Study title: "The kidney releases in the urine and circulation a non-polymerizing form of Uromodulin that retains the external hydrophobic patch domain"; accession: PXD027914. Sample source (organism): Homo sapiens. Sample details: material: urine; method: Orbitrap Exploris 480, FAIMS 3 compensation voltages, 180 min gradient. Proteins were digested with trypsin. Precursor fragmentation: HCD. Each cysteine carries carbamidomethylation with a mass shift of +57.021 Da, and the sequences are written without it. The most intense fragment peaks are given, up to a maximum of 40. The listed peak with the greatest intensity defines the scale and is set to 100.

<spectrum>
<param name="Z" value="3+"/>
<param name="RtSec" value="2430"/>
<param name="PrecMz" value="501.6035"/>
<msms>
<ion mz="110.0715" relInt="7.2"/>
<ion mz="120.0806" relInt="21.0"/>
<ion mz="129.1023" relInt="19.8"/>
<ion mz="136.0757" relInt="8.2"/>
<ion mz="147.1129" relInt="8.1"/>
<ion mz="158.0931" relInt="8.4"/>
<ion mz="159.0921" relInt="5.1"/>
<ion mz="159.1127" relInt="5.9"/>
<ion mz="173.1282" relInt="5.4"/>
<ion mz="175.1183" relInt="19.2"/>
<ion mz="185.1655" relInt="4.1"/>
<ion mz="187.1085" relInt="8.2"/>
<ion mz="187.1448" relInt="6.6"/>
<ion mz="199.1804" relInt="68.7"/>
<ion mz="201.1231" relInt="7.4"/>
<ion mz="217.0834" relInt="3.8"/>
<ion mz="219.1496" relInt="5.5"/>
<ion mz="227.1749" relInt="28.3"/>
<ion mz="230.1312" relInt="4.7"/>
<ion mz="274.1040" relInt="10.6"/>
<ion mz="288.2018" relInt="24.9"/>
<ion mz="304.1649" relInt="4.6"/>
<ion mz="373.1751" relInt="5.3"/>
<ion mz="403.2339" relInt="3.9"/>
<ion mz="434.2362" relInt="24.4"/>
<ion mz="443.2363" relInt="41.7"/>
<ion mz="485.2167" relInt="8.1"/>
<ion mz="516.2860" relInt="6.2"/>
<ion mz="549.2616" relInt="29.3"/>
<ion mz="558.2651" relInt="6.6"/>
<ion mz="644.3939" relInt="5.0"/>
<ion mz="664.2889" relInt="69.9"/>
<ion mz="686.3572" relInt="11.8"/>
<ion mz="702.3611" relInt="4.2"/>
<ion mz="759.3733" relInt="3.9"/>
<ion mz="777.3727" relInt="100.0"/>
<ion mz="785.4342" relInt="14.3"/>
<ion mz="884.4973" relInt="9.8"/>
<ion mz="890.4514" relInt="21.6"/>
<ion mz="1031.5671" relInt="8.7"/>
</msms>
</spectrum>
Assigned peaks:
443.2363: y4
434.2362: y8-NH3++
120.0806: immonium F
175.1183: y1
785.4342: y7
686.3572: y6
274.1040: internal-SEG
884.4973: y8
1031.5671: y9
158.0931: y1-NH3
187.1085: b2
558.2651: y5
516.2860: y9++
159.1127: a2
373.1751: b4
304.1649: internal-GVF
702.3611: y13++
403.2339: internal-GVFV
First choice: VSEGVFVVKDPNGR [secure]
Mods: none
Formula: C66H107N19O21
Monoisotopic mass: 1501.7889 Da
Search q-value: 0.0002
Protein match: Lysosomal alpha-mannosidase (MAN2B1, O00754)
Protein positions: 530-543
Organism: Homo sapiens